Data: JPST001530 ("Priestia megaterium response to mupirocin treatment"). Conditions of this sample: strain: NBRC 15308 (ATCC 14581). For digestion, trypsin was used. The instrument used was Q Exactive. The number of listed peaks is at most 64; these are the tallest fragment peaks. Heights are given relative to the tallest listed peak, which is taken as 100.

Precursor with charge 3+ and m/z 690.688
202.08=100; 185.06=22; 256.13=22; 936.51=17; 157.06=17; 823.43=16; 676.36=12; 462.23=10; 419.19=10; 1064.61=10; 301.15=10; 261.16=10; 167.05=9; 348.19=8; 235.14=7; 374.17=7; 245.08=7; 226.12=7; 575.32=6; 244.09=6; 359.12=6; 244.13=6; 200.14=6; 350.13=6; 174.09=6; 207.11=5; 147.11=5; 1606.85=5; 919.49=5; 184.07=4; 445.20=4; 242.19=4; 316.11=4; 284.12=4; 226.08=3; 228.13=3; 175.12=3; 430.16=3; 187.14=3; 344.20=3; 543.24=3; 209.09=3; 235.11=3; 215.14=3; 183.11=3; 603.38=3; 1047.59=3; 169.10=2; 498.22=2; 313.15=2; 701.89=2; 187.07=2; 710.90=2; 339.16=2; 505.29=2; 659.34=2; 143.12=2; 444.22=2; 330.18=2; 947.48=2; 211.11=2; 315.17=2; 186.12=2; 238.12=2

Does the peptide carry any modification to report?
No, none.

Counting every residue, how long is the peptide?
It contains 18 residues.

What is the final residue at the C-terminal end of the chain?
K, that is, lysine.

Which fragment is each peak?
147.11 y1 | 261.16 y2 | 348.19 y3 | 462.23 y4 | 575.32 y5 | 676.36 y6 | 823.43 y7 | 936.51 y8 | 1064.61 y9 | 710.90 y12++ | 1606.85 y14 | 202.08 b2 | 301.15 b3 | 244.13 y2-NH3 | 330.18 y3-H2O | 444.22 y4-H2O | 445.20 y4-NH3 | 659.34 y6-NH3 | 919.49 y8-NH3 | 1047.59 y9-NH3 | 701.89 y12-H2O++ | 184.07 b2-H2O | 185.06 b2-NH3 | 284.12 b3-NH3 | 174.09 a2 | 187.07 AD internal | 187.14 TL-CO internal | 200.14 NL-CO internal | 207.11 YA-CO internal | 215.14 TL internal | 226.08 EN-H2O internal | 228.13 NL internal | 235.11 YA internal | 242.19 LK internal | 244.09 EN internal | 245.08 DE internal | 315.17 LNS internal | 316.11 ADE internal | 350.13 YAD internal | 359.12 DEN internal | 430.16 ADEN internal

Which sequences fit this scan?
SNVYADENLKLFTLNSNK (secure, 99%)

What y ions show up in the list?
y1, y2, y3, y4, y5, y6, y7, y8, y9, y12 and y14.

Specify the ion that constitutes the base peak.
m/z: 202.08 | Ion: b2 | Description: the first 2 residues (SN), charge 1+